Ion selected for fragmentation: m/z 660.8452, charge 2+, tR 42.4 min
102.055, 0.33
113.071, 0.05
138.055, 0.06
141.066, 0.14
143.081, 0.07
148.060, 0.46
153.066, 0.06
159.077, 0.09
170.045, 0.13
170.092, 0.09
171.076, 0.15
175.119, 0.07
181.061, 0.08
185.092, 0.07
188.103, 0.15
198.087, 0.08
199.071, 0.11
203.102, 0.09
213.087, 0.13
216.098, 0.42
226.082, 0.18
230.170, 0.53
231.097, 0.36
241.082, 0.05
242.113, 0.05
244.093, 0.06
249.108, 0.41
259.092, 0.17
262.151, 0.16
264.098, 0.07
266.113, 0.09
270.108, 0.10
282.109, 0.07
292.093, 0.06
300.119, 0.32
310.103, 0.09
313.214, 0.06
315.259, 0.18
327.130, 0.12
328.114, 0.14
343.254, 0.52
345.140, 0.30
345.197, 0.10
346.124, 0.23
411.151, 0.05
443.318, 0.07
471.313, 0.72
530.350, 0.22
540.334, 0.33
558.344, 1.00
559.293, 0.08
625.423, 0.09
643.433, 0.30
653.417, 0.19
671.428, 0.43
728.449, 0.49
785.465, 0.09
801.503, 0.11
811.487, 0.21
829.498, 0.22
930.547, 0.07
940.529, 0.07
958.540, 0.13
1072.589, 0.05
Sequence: (tmt)-LQSIGTENTE (firm, 99%)
Modified residues: a TMT 6/10/11-plex tag on the N-terminus | Elemental formula: C52[13C]4H94N13[15N]O22 | Calculated mass: 1319.6772 Da | Explained intensity: 74% | Bonds covered: 9 of 9 | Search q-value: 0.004 | Neutral mass: 1319.676 Da | Residues the ladder does not order: none
Assigned peaks: 102.06: imm E | 141.07: internal GT-18 | 148.06: y1 | 159.08: internal GT | 188.10: internal QS-28 | 198.09: internal QS-18 | 216.10: internal QS | 226.08: internal EN-18 | 230.17: intact tag | 231.10: y2-18 | 244.09: internal EN | 249.11: y2 | 315.26: a1 | 343.25: b1 | 345.14: y3-18 | 346.12: y3-17 | 443.32: a2 | 471.31: b2 | 530.35: a3 | 540.33: b3-18 | 558.34: b3 | 643.43: a4 | 653.42: b4-18 | 671.43: b4 | 728.45: b5 | 801.50: a6 | 811.49: b6-18 | 829.50: b6 | 930.55: a7 | 940.53: b7-18 | 958.54: b7 | 1072.59: b8

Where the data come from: In terms of species, the sample is from Mus musculus. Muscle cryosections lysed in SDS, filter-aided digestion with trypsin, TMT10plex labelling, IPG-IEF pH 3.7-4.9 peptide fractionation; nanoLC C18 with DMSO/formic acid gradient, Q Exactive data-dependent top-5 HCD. Sample conditions: strain: C57BL/6 background; material: tibialis anterior muscle; health: mixed: healthy and Duchenne muscular dystrophy models; time: 16 weeks of age; multiplexed genotypes: wild type, mdx, mdx52 (3 mice each); fraction: IEF fraction 07. The peptides result from digestion with trypsin. Instrument and fragmentation method: Q Exactive, HCD.